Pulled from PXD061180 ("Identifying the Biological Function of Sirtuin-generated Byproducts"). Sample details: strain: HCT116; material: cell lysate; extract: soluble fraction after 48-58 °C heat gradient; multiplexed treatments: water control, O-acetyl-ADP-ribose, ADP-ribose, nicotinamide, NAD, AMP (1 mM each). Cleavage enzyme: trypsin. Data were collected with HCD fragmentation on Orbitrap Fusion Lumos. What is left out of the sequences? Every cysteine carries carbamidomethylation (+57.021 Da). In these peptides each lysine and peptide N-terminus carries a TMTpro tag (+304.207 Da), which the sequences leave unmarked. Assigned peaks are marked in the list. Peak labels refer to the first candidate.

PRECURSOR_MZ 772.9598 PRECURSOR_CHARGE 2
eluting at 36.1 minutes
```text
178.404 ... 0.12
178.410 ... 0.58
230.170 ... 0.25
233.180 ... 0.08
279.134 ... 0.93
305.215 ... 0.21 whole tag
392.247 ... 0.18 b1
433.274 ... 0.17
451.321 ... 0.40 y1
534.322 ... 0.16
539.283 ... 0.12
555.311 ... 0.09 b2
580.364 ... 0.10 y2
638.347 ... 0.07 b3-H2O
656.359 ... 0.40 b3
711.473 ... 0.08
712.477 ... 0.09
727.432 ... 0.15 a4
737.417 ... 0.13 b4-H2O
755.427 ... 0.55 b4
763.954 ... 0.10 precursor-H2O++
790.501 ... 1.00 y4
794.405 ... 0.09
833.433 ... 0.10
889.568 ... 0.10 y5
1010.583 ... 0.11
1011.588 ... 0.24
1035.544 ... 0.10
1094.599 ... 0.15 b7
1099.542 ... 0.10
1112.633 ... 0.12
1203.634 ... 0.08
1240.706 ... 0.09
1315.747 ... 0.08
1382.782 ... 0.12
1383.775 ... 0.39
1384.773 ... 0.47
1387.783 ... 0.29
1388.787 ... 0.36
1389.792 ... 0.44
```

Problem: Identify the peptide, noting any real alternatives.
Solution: SYTVPLEK
Certainty: very strong, 99%
Alternative assignments: none

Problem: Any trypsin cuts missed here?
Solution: The peptide contains none.